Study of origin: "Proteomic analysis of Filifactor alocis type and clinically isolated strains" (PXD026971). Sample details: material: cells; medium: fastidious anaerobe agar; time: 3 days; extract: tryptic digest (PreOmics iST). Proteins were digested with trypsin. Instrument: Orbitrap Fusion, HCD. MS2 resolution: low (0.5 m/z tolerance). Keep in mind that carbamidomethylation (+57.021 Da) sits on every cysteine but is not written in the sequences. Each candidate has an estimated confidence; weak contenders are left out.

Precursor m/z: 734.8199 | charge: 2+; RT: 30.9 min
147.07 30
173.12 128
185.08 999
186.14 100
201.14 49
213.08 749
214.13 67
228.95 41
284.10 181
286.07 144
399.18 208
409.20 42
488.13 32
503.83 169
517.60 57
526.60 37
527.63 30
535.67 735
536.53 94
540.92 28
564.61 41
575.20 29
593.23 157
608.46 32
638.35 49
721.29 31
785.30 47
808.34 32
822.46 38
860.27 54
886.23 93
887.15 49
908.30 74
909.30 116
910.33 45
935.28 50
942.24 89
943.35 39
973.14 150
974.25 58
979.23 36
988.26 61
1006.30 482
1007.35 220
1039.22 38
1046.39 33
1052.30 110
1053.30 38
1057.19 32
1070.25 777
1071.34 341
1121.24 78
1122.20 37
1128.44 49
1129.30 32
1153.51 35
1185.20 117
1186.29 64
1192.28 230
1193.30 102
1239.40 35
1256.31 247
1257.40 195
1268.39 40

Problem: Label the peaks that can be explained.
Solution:
mz,ion
147.07,y_1 +K
409.20,y_3 +M[+15.9949]D
785.30,y_6 +M[+15.9949]ND
886.23,y_7 +T
973.14,y_8 +S
1070.25,y_9 +P
535.67,y_9²⁺
1185.20,y_10 +D
593.23,y_10²⁺
1256.31,y_11 +A
213.08,b_2 +IV
284.10,b_3 +A
399.18,b_4 +D
1052.30,y_9-H2O
1239.40,y_11-NH3
185.08,a_2
887.15,y_7 isotope
974.25,y_8 isotope
1071.34,y_9 isotope
1186.29,y_10 isotope
1257.40,y_11 isotope

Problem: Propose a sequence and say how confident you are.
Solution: IVADPSTM[+15.9949]NDM[+15.9949]DK [near certain, 99%]